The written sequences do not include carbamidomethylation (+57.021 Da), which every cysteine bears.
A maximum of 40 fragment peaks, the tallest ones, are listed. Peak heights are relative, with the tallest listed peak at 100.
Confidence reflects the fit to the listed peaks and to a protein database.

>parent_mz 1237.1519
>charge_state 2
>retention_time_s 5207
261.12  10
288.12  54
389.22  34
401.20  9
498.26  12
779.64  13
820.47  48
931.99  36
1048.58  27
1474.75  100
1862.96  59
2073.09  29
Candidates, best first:
  TGEIPIPYKPDVDLDKIQFER - 90%
Modified residues: none
Formula: C113H177N27O35
Mass error: -0.3 ppm
Intensity explained: 97%
Bond coverage: 7 of 20
Peak labels:
1474.75,y12
1862.96,y15
288.12,b3
820.47,y6
931.99,y15²⁺
389.22,PYK internal
2073.09,y17
1048.58,y8
498.26,b5
261.12,PY internal
401.20,b4

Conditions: Sample: Cajanus cajan. Leaf protein extraction, FASP digestion with trypsin, C18 stage-tip cleanup, LC-MS/MS on Q Exactive HF. Recorded for this sample: material: leaf. The protease used was trypsin. The mass spectrometer used for acquisition was Q Exactive HF.